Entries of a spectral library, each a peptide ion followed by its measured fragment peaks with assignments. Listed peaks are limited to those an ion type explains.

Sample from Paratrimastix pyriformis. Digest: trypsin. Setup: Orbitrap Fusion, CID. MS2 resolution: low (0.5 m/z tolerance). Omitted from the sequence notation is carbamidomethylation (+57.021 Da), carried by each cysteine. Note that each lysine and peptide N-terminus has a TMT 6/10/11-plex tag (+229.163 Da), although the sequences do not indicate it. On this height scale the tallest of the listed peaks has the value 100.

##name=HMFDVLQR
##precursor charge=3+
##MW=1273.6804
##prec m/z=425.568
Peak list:
- 380.74 | 100 = b4++
- 416.39 | 75 = y3+
- 630.32 | 49 = y5+
- 498.25 | 38 = b2+
- 367.25 | 37 = b1+
- 515.34 | 29 = y4+
- 323.19 | 22 = b3++
- 419.77 | 19 = prec-H2O+++
- 303.27 | 17 = y2+
- 249.65 | 11 = b2++ or y4-NH3++
- 760.34 | 11 = b4+
- 454.85 | 10 = y7++
- 777.52 | 10 = y6+
- 389.38 | 9 = y6++
- 631.41 | 7 = y5+ isotope
- 368.09 | 6 = b1+ isotope
- 645.32 | 5 = b3+
- 499.24 | 5 = b2+ isotope
- 859.45 | 3 = b5+
- 430.34 | 3 = b5++
- 175.15 | 3 = y1+
- 208.80 | 3 = y3++
- 516.30 | 3 = y4+ isotope
- 486.89 | 3 = b6++
- 778.44 | 2 = y6+ isotope
$$$$
Estimated probability: 99%

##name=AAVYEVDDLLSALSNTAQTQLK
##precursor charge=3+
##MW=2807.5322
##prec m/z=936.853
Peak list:
- 1217.61 | 100 = b21++
- 730.03 | 58 = b12-H2O++
- 1097.01 | 43 = b19++
- 660.01 | 40 = b10++
- 603.49 | 36 = b9++
- 376.32 | 35 = y1+
- 846.41 | 35 = y5+
- 694.45 | 32 = b11-H2O++
- 489.30 | 24 = y2+
- 718.46 | 24 = y4+
- 617.40 | 23 = y3+
- 916.67 | 23 = y15++
- 1208.59 | 21 = b21-H2O++ or b21-NH3++
- 839.14 | 20 = b14++
- 1319.86 | 18 = b10+ isotope
- 1318.84 | 18 = b10+
- 795.85 | 18 = b13++
- 917.51 | 16 = y6+
- 1205.65 | 16 = b9+
- 946.52 | 14 = b16++
- 972.97 | 13 = b17-H2O++
- 1589.94 | 12 = b13+
- 763.46 | 11 = b5+
- 1132.78 | 11 = y8+
- 719.44 | 10 = y4+ isotope
$$$$
Estimated probability: 99%